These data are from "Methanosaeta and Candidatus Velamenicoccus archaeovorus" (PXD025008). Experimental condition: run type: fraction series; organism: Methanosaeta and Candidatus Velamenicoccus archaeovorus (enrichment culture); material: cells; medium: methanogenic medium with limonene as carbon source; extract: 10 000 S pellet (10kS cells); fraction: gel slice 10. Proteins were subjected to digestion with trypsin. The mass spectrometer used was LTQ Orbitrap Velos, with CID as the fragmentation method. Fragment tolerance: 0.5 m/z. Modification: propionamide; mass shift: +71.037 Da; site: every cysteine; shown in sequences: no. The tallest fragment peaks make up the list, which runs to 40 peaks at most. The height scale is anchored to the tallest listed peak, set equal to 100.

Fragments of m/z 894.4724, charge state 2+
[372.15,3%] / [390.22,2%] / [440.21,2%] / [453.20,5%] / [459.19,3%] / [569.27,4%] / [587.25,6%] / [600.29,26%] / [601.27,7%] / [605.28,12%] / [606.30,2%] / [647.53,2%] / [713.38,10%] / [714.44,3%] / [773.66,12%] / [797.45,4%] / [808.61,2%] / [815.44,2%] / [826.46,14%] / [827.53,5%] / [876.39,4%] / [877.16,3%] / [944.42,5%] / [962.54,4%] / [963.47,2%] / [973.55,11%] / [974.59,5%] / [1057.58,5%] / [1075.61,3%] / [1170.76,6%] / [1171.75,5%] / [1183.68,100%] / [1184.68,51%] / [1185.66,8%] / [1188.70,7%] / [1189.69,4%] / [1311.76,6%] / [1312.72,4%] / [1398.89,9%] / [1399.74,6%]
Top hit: ELFSQPLFLIFYDR, 99%
Modified residues: none
Molecular formula: C88H126N18O22
Calculated mass: 1786.9294 Da
Precursor neutral mass: 1786.930 Da
Order not fixed by the main ion series: E1-L2, P6-L7, Y12-R14
Ion assignments: 453.20 -> y3; 600.29 -> y4; 713.38 -> y5; 826.46 -> y6; 973.55 -> y7; 1183.68 -> y9; 1311.76 -> y10; 1398.89 -> y11; 773.66 -> y12++; 390.22 -> b3; 605.28 -> b5; 815.44 -> b7; 962.54 -> b8; 1075.61 -> b9; 1188.70 -> b10; 808.61 -> y6-H2O; 372.15 -> b3-H2O; 459.19 -> b4-H2O; 587.25 -> b5-H2O; 797.45 -> b7-H2O; 944.42 -> b8-H2O; 1057.58 -> b9-H2O; 1170.76 -> b10-H2O; 601.27 -> y4 isotope; 606.30 -> b5 isotope; 714.44 -> y5 isotope; 827.53 -> y6 isotope; 963.47 -> b8 isotope; 974.59 -> y7 isotope; 1184.68 -> y9 isotope; 1189.69 -> b10 isotope; 1312.72 -> y10 isotope; 1399.74 -> y11 isotope